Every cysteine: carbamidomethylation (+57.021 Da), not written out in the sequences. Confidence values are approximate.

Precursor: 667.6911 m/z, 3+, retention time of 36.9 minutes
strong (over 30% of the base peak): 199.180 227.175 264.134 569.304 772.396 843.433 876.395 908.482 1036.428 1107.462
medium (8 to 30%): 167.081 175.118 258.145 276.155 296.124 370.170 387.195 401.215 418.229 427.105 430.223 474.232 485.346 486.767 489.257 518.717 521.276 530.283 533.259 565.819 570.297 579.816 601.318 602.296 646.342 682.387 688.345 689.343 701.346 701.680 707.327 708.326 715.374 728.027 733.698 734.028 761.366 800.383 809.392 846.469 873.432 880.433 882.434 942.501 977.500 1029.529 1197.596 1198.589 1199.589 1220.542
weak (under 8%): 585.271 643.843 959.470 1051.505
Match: LKVEHHDLSVAGLQSPDR
Certainty: 99%
Alternative assignments: n/a
PTMs: none | Chemical formula: C86H141N27O28 | Explained intensity: 29% | Bonds covered: 11 of 17 | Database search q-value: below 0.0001 | From protein: Rho guanine nucleotide exchange factor 12 (Arhgef12, Q8R4H2) | Residues: 1162-1179 | Neutral mass: 2000.051 Da | Order taken from the database: L1-K2, V3-D7, P16-D17
Assignments:
175.118 → y1
387.195 → y3
474.232 → y4
602.296 → y5
715.374 → y6
772.396 → y7
843.433 → y8
942.501 → y9
1029.529 → y10
880.433 → y16^2
430.223 → b7^2
486.767 → b8^2
530.283 → b9^2
579.816 → b10^2
643.843 → b12^2
370.170 → y3-17
585.271 → y5-17
689.343 → y13-17^2
521.276 → b9-18^2
258.145 → SVA internal
Probably mixed in: ILACDDLDEAAK (2+), giving b2 227.175, y4 418.229, y5 533.259, y6 646.342, y7 761.366, y8 876.395, y9 1036.428, y10 1107.462, y11 1220.542

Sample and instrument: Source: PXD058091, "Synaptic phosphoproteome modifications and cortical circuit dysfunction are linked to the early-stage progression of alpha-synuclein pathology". Sample: Mus musculus. The peptides come from proteins digested with trypsin. The peptide ions were fragmented by HCD; the mass spectrometer was Orbitrap Fusion Lumos.